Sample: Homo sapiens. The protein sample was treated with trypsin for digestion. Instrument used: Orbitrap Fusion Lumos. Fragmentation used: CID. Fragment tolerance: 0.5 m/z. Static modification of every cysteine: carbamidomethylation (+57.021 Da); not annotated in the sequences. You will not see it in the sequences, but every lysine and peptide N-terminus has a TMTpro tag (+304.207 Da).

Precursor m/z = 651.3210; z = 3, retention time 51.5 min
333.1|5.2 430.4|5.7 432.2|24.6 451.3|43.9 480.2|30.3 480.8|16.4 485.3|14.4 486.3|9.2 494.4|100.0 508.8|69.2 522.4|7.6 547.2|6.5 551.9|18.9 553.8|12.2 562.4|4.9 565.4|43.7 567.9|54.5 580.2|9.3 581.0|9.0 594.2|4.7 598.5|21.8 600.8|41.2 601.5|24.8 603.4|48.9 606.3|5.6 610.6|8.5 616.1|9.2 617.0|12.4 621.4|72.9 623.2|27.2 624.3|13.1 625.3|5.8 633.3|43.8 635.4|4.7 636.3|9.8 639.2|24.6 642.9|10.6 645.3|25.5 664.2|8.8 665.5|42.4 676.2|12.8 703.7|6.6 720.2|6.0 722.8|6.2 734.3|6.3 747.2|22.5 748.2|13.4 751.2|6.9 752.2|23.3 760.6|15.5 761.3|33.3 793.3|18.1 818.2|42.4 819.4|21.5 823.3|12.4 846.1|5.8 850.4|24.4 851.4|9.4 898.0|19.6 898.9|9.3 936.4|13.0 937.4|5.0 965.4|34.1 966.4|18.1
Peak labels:
333.1 → y3
430.4 → y12^3
432.2 → y4
494.4 → b6^2
547.2 → y5
551.9 → y10^2
567.9 → b7^2
580.2 → y11^2
594.2 → b8-18^2
603.4 → b8^2
639.2 → b9^2
664.2 → b3
676.2 → y6
747.2 → y7
748.2 → y7 13C
761.3 → b11^2
793.3 → b4
818.2 → y8
819.4 → y8 13C
846.1 → b13^2
850.4 → b5
851.4 → b5 13C
965.4 → y9
966.4 → y9 13C
ID: MVEEGHFAAEDVASR
How sure: 99%
Modified residues: only the fixed ones | Molecular formula: C77[13C]7H131N21[15N]2O28S | Matched intensity: 42% | Backbone bonds with an ion: 11 of 14 | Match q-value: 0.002 | Protein match: Spectrin alpha chain, erythrocytic 1 (SPTA1, P02549) | Protein positions: 859-873 | Observed mass: 1950.941 Da